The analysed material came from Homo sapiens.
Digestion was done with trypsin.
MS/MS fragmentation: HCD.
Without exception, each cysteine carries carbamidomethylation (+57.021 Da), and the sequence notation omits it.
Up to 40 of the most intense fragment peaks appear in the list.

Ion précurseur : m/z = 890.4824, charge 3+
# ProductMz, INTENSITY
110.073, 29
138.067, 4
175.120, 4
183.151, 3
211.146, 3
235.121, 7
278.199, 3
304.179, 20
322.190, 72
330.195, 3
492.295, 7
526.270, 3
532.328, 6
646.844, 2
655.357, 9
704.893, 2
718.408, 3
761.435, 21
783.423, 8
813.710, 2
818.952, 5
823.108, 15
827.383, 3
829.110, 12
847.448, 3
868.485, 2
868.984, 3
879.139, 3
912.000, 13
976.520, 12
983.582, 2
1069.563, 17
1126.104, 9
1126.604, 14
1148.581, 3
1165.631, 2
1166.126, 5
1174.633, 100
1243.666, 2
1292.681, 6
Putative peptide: ALHPLWESVDLVPGGDRQSPINIR (99%)
Calculated mass: 2668.4085 Da; Share of listed intensity explained: 93%; Bond coverage: 13 of 23; Species: Homo sapiens
Ions assigned: 175.120 [y1] | 983.582 [y8] | 492.295 [y8++] | 655.357 [y12++] | 704.893 [y13++] | 761.435 [y14++] | 818.952 [y15++] | 868.485 [y16++] | 912.000 [y17++] | 976.520 [y18++] | 1069.563 [y19++] | 1126.104 [y20++] | 1174.633 [y21++] | 783.423 [y21+++] | 829.110 [y22+++] | 322.190 [b3] | 532.328 [b5] | 718.408 [b6] | 847.448 [b7] | 1148.581 [b10] | 1292.681 [y12-NH3] | 646.844 [y12-NH3++] | 1165.631 [y21-H2O++] | 1166.126 [y21-NH3++] | 304.179 [b3-H2O] | 1243.666 [b11-H2O] | 183.151 [int(PL-CO)] | 211.146 [int(PL)] | 235.121 [int(HP)] | 526.270 [int(PLWE)] | 110.073 [imm H] | 868.984 [y16++ M+1] | 1126.604 [y20++ M+1]